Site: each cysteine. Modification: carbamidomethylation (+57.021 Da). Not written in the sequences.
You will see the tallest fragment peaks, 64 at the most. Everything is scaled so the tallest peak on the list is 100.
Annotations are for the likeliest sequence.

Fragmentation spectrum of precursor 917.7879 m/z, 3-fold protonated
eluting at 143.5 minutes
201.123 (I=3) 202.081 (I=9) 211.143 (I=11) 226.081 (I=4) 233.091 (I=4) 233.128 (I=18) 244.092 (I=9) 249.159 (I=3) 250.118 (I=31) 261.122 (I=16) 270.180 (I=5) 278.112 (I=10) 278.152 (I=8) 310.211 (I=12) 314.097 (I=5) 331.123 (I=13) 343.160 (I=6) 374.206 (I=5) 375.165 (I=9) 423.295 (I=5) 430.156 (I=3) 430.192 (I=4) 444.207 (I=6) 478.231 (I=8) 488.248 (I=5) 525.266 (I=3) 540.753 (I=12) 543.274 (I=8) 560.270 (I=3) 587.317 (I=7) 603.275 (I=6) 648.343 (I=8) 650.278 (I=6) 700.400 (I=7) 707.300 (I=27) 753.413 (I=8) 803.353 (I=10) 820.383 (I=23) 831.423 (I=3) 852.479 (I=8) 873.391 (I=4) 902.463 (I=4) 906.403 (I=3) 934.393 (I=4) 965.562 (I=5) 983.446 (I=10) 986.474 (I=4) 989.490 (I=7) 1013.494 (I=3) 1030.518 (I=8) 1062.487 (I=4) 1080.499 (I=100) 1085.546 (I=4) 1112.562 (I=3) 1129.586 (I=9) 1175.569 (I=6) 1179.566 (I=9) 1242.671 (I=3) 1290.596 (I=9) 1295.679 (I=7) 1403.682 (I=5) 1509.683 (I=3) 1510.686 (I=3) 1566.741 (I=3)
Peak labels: 278.15 y(2), 478.23 y(4), 650.28 y(6), 707.30 y(7), 820.38 y(8), 983.45 y(9), 1080.50 y(10), 540.75 y(10)^2, 1179.57 y(11), 1509.68 y(14), 278.11 b(2), 375.17 b(3), 488.25 b(4), 587.32 b(5), 700.40 b(6), 1030.52 b(9), 1129.59 b(10), 1242.67 b(11), 261.12 y(2)-NH3, 803.35 y(8)-NH3, 1062.49 y(10)-H2O, 1290.60 y(12)-H2O, 1013.49 b(9)-NH3, 1112.56 b(10)-NH3, 250.12 a(2), 201.12 int(LS), 202.08 int(SN), 211.14 int(PI), 226.08 int(NE-H2O), 244.09 int(NE), 310.21 int(PIV), 331.12 int(SNE), 343.16 int(NEV), 374.21 int(YPI), 423.30 int(PIVL), 430.19 int(SNEV), 444.21 int(LSNE), 603.28 int(PYLGGD), 1510.69 y(14) iso1
Call: NYPIVLSNEVLSNEVPYLGGDAEMK (prob. 99%)
Modifications: none
Monoisotopic mass: 2750.3473 Da
Bonds covered: 16 of 24
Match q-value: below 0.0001
From protein: protein-arginine deiminase (PADI1, A0A671YIK1)
Species: Sparus aurata
Neutral mass: 2750.342 Da

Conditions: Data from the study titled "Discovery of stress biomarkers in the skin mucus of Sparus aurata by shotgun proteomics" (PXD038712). Taxonomy: Sparus aurata. The proteins underwent trypsin digestion. Run on Q Exactive.